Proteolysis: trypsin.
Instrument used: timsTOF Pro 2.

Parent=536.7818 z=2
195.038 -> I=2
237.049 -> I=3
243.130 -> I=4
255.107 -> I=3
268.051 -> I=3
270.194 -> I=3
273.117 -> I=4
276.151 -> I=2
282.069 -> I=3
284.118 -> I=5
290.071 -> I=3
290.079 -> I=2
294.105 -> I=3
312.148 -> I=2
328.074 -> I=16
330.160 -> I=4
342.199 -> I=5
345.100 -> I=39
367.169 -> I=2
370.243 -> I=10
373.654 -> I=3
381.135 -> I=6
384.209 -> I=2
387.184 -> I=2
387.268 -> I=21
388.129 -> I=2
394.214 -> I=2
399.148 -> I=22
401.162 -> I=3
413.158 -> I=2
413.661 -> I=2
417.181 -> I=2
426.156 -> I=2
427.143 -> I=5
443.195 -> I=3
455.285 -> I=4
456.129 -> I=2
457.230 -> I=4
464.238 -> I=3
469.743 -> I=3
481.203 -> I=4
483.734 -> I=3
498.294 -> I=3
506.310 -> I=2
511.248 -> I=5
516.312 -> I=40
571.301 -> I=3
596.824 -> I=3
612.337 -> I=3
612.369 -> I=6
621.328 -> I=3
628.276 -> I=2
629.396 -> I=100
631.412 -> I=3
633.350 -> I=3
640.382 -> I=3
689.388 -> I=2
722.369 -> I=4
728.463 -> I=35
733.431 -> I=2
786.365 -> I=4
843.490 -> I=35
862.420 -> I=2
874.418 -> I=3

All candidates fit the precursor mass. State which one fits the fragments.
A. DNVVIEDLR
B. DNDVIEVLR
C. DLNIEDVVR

Answer: B
Count of matched b and y ions: 1 for A, 6 for B and 0 for C.

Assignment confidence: firm, 99%
Assignments:
ion	m/z
y5	629.396
y4	516.312
b3	345.100
y6	728.463
y7	843.490
y3	387.268
b3-NH3	328.074
y3-NH3	370.243
y5-NH3	612.369
int(VIE)	342.199
b4-NH3	427.143
int(IEVL)	455.285
int(DVIE)	457.230
b4-H2O	426.156